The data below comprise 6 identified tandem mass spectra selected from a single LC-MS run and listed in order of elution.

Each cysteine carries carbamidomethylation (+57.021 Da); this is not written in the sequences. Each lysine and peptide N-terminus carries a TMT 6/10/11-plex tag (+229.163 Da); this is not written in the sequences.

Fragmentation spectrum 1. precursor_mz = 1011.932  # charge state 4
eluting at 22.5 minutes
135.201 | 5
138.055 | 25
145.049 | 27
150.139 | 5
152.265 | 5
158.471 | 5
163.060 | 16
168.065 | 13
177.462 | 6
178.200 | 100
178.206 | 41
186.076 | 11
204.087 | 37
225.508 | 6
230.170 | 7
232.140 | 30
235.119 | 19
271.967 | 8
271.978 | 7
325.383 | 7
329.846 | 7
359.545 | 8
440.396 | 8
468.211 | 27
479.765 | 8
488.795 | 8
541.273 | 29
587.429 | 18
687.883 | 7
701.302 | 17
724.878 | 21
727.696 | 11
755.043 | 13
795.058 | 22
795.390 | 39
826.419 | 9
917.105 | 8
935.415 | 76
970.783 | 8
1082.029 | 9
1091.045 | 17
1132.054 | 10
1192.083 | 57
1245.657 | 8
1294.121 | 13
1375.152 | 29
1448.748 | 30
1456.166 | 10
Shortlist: {"KPCN(HexNAc2Hex9)ATDPHCPPDGR": "highly likely, 90%"}
Formula: C155[13C]8H264N28[15N]2O83S2; Calculated mass: 4043.7010 Da; Protein match: Vascular non-inflammatory molecule 3 (Vnn3, Q9QZ25); Taxon: Mus musculus; Residues the ladder does not order: P2-D7, P8-H9, P11-D13, G14-R15
Explained peaks: y2 = 232.140, y5 = 541.273, y6 = 701.302, y8 = 935.415, y8++ = 468.211, b1 = 587.429, b7 = 1245.657, HexNAc fragment oxonium = 138.055, HexNAc-2H2O oxonium = 168.065, HexNAc-H2O oxonium = 186.076, HexNAc oxonium = 204.087, Y1+++ = 795.058, Y4+++ = 970.783, Y1++ = 1192.083, int. PH = 235.119, tag ion = 230.170, Y1+++ isotope = 795.390

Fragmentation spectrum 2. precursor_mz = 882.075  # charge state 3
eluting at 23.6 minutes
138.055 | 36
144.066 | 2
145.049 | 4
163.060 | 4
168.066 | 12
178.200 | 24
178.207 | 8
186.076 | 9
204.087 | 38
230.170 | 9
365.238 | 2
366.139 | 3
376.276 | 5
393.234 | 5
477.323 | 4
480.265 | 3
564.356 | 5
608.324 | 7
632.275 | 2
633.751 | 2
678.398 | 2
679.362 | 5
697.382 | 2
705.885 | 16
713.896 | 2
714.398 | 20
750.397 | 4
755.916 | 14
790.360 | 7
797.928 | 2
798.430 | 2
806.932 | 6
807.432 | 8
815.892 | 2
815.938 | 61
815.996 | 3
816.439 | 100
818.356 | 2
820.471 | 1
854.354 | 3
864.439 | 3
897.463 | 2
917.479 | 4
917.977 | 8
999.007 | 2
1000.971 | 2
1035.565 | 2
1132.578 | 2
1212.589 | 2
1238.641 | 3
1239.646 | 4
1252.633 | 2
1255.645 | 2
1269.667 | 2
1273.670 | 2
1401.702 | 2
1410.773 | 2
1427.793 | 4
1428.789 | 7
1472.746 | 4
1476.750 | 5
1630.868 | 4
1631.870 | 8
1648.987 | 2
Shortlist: {"YSQAAN(HexNAc2Hex5)STK": "highly likely, 90%"}
Formula: C102[13C]8H180N16[15N]2O55; Calculated mass: 2643.2051 Da; Protein match: ERO1-like protein beta (Ero1b, Q8R2E9); Taxon: Mus musculus; Residues the ladder does not order: none
Explained peaks: y1 = 376.276, y2 = 477.323, y3 = 564.356, y4 = 678.398, y6 = 820.471, y8 = 1035.565, b1 = 393.234, b2 = 480.265, b3 = 608.324, b4 = 679.362, b5 = 750.397, b6 = 864.439, a1 = 365.238, HexNAc fragment oxonium = 138.055, HexNAc fragment oxonium = 144.066, HexNAc-2H2O oxonium = 168.066, HexNAc-H2O oxonium = 186.076, HexNAc oxonium = 204.087, HexHexNAc oxonium = 366.139, Y0++ = 714.398, Y1++ = 815.938, Y2++ = 917.479, Y0 = 1427.793, Y1 = 1630.868, tag ion = 230.170, Y1++ isotope = 816.439, Y2++ isotope = 917.977, Y0 isotope = 1428.789, Y1 isotope = 1631.870

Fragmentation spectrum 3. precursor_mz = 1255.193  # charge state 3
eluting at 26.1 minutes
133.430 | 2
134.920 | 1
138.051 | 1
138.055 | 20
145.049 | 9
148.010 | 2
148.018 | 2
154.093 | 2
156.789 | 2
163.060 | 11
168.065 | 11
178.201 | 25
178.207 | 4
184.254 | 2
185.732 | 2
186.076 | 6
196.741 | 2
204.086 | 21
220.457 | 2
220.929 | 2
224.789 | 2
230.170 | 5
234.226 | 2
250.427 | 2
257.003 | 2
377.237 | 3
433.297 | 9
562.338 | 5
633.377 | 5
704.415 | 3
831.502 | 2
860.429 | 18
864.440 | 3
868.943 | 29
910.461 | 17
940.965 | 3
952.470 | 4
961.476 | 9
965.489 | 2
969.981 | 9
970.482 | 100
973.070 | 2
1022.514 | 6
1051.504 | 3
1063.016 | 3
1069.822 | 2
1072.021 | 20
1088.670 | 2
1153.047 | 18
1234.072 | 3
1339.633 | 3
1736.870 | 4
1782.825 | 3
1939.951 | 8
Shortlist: {"FSHN(HexNAc2Hex10)GTCAAEGK": "highly likely, 90%"}
Formula: C144[13C]8H245N21[15N]2O83S; Calculated mass: 3762.5587 Da; Protein match: Complement factor I (Cfi, Q61129); Taxon: Mus musculus; Residues the ladder does not order: S2-N4, G11-K12
Explained peaks: y2 = 433.297, y3 = 562.338, y4 = 633.377, y5 = 704.415, y6 = 864.440, y7 = 965.489, y8 = 1022.514, b1 = 377.237, HexNAc fragment oxonium = 138.055, HexNAc-2H2O oxonium = 168.065, HexNAc-H2O oxonium = 186.076, HexNAc oxonium = 204.086, Y0++ = 868.943, Y1++ = 970.482, Y2++ = 1072.021, Y3++ = 1153.047, Y4++ = 1234.072, Y0 = 1736.870, Y1 = 1939.951, tag ion = 230.170

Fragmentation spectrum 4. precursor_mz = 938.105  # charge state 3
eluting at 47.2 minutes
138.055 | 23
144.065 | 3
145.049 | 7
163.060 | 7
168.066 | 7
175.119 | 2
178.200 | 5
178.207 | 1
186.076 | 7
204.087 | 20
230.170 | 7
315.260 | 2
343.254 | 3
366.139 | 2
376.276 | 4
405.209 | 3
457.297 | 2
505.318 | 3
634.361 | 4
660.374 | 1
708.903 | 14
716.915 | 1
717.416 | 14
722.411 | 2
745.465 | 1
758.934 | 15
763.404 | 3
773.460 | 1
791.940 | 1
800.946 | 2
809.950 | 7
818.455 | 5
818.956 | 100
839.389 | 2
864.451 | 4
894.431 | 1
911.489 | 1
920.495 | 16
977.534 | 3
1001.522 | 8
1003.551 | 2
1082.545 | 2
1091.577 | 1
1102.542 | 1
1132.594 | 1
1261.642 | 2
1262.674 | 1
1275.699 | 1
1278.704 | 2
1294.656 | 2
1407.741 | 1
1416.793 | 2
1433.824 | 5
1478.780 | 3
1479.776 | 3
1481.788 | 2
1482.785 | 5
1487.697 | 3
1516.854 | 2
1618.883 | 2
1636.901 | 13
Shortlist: {"LN(HexNAc2Hex6)LTEEEK": "highly likely, 90%"}
Formula: C109[13C]8H196N14[15N]2O61; Calculated mass: 2811.2936 Da; Protein match: Carboxylic ester hydrolase (Ces2g, E9PV38); Taxon: Mus musculus; Residues the ladder does not order: none
Explained peaks: y1 = 376.276, y2 = 505.318, y3 = 634.361, y4 = 763.404, y5 = 864.451, y6 = 977.534, y7 = 1091.577, b1 = 343.254, b2 = 457.297, a1 = 315.260, HexNAc fragment oxonium = 138.055, HexNAc fragment oxonium = 144.065, HexNAc-2H2O oxonium = 168.066, HexNAc-H2O oxonium = 186.076, HexNAc oxonium = 204.087, HexHexNAc oxonium = 366.139, Y0++ = 717.416, Y1++ = 818.956, Y2++ = 920.495, Y3++ = 1001.522, Y4++ = 1082.545, Y0 = 1433.824, Y1 = 1636.901, tag ion = 230.170

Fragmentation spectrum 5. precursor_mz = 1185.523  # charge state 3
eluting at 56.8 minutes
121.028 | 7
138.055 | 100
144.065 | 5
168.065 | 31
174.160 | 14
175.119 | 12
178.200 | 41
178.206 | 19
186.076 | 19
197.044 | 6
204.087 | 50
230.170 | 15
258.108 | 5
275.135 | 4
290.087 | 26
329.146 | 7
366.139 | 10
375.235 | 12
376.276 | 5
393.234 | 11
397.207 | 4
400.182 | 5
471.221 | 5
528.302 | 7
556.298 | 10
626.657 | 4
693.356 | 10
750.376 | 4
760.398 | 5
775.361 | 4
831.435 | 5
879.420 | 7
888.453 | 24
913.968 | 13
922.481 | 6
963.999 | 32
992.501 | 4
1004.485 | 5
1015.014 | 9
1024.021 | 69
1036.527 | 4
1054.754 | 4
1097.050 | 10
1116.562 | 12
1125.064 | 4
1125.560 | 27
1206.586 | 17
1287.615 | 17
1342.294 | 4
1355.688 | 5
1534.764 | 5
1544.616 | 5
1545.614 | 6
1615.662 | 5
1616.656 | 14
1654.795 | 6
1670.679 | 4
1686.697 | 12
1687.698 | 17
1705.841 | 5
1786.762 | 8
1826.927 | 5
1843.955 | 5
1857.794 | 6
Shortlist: {"YYHGELSYLNVTR plus an N-glycan near 1711 Da; its composition is open": "highly likely, 90%"}
Explained peaks: y1 = 175.119, y3 = 375.235, b1 = 393.234, b2 = 556.298, b3 = 693.356, b4 = 750.376, b5 = 879.420, b6 = 992.501, b9 = 1355.688, a2 = 528.302, HexNAc fragment oxonium = 138.055, HexNAc fragment oxonium = 144.065, HexNAc-2H2O oxonium = 168.065, HexNAc-H2O oxonium = 186.076, HexNAc oxonium = 204.087, HexHexNAc oxonium = 366.139, Y0++ = 922.481, Y1++ = 1024.021, Y2++ = 1125.560, Y3++ = 1206.586, Y4++ = 1287.615, Y0 = 1843.955, tag ion = 230.170

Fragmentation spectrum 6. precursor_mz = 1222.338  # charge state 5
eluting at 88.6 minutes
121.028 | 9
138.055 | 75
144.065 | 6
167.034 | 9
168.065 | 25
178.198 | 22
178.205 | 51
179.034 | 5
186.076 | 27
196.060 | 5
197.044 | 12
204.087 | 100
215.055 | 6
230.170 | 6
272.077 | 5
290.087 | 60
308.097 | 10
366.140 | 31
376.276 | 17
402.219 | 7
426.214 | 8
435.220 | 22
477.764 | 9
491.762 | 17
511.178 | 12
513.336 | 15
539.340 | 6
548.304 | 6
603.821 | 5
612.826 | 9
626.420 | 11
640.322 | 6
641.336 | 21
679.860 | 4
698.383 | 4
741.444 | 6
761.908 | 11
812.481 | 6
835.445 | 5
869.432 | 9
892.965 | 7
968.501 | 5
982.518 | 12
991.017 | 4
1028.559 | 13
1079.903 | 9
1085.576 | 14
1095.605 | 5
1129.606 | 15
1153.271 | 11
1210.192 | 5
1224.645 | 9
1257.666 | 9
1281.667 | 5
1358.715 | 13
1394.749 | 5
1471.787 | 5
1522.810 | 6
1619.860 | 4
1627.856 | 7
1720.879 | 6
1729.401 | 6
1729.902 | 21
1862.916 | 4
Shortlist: {"GDTHTQILEGLQFNLTQTSEADIHK plus an N-glycan near 2852 Da; its composition is open, taking the precursor as the M+1 isotope peak": "highly likely, 90%"}
Explained peaks: y1 = 376.276, y2 = 513.336, y3 = 626.420, y4 = 741.444, y5 = 812.481, y7 = 1028.559, y8 = 1129.606, y9 = 1257.666, y10 = 1358.715, y10++ = 679.860, y11 = 1471.787, b2 = 402.219, b4 = 640.322, b6 = 869.432, b6++ = 435.220, b7 = 982.518, b7++ = 491.762, b8 = 1095.605, b8++ = 548.304, b9 = 1224.645, b9++ = 612.826, b10 = 1281.667, b10++ = 641.336, b11 = 1394.749, b12 = 1522.810, b12++ = 761.908, b13++ = 835.445, b6-H2O++ = 426.214, b9-H2O++ = 603.821, b16-NH3++ = 991.017, HexNAc fragment oxonium = 138.055, HexNAc fragment oxonium = 144.065, HexNAc-2H2O oxonium = 168.065, HexNAc-H2O oxonium = 186.076, HexNAc oxonium = 204.087, NeuGc-H2O oxonium = 290.087, NeuGc oxonium = 308.097, HexHexNAc oxonium = 366.140, Y0+++ = 1085.576, Y1+++ = 1153.271, Y0++ = 1627.856, Y1++ = 1729.401, tag ion = 230.170, Y1++ isotope = 1729.902

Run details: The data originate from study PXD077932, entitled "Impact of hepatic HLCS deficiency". The specimen is from Mus musculus. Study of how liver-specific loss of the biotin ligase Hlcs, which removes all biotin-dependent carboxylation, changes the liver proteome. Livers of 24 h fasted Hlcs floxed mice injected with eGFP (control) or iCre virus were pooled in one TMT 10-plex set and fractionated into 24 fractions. Sample details: run type: fraction series; material: liver; genotype: Hlcs floxed; time: 24 h fasted; tmt mix: eGFP-injected control and iCre-injected Hlcs liver knockout; fraction: 14. The enzyme used for digestion was trypsin. Note that the data were acquired on Orbitrap Fusion Lumos with HCD fragmentation.